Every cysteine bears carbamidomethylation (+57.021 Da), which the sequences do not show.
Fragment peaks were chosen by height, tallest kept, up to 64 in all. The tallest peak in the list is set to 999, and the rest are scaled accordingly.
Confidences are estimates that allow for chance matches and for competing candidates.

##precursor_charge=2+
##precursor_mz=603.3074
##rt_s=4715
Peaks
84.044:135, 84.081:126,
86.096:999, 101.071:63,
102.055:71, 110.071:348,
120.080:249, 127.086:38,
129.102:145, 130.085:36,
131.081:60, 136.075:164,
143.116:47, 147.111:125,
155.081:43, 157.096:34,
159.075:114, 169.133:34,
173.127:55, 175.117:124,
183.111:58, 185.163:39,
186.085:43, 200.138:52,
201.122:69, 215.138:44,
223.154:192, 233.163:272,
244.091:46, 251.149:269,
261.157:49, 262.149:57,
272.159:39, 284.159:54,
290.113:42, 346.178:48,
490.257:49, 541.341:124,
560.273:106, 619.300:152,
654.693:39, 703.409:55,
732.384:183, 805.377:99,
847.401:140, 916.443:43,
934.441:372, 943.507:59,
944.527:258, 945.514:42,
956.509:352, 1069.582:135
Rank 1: SAISDIEVESR - highly likely
Calculated monoisotopic mass: 1204.5935 Da | Mass error: +5.6 ppm | Matched intensity: 36% | Protein: Valine--tRNA ligase, mitochondrial (Vars2, Q3U2A8) | Location: 285-295 | Taxon: Mus musculus | Order not fixed by the main ion series: S1-A2, S4-D5, V8-E9
Explained peaks:
84.044 immonium E-H2O
86.096 immonium L/I
102.055 immonium E
131.081 a2
159.075 b2
175.117 y1
262.149 y2
272.159 b3
490.257 y4
619.300 y5
732.384 y6
934.441 y8

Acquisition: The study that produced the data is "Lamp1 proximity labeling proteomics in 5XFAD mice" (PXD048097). The sample originates from Mus musculus. Enzymatic digestion was performed using trypsin. Fragmentation was carried out by HCD, with Q Exactive as the instrument.